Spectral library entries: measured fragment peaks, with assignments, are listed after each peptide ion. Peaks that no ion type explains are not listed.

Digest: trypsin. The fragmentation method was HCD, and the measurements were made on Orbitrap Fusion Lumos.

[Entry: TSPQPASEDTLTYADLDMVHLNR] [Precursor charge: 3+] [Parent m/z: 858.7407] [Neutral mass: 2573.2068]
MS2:
	159.077=3.00 <int(AS)>
	161.091=4.28 <a2>
	169.096=4.17 <int(PA)>
	175.118=10.39 <y1>
	198.123=17.55 <int(PQ-CO)>
	226.118=100.00 <int(PQ)>
	228.133=4.41 <int(LN)>
	270.154=5.42 <y4++>
	289.161=10.27 <y2>
	385.170=6.32 <int(PASE)>
	402.245=12.35 <y3>
	500.198=16.38 <int(PASED)>
	539.304=37.07 <y4>
	601.245=8.05 <int(PASEDT)>
	638.372=13.47 <y5>
	769.413=17.85 <y6>
	884.439=25.61 <y7>
	888.935=5.62 <y15++>
	997.523=10.15 <y8>
	998.526=11.03 <y8 M+1>
	1072.010=11.36 <y19-H2O++>
	1081.013=86.66 <y19++>
	1112.551=34.00 <y9>
	1183.587=33.53 <y10>
	1346.651=32.54 <y11>
	1447.697=34.51 <y12>
	1560.789=8.25 <y13>
	1661.831=11.39 <y14>
Certainty: 0.99

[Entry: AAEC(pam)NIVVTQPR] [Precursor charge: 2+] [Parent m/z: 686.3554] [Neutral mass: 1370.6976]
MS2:
	143.081=11.01 <b2>
	272.171=15.53 <y2>
	501.278=29.61 <y4>
	560.215=7.63 <b5>
	600.346=46.39 <y5>
	673.298=11.25 <b6>
	699.414=100.00 <y6>
	812.500=24.53 <y7>
	926.541=30.26 <y8>
	1100.585=10.73 <y9>
Certainty: 0.90

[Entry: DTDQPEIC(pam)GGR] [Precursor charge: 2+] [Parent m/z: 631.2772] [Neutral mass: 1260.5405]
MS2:
	189.086=10.39 <a2>
	199.071=6.41 <b2-H2O>
	217.081=16.08 <b2>
	244.092=6.79 <int(DQ)>
	289.162=8.07 <y3>
	314.098=9.72 <b3-H2O>
	332.108=4.40 <b3>
	401.697=4.14 <y7++>
	442.154=3.68 <b4-H2O>
	460.169=3.96 <b4>
	463.207=13.53 <y4>
	576.292=7.98 <y5>
	802.386=100.00 <y7>
	913.420=7.25 <y8-NH3>
	930.442=5.34 <y8>
Certainty: 0.90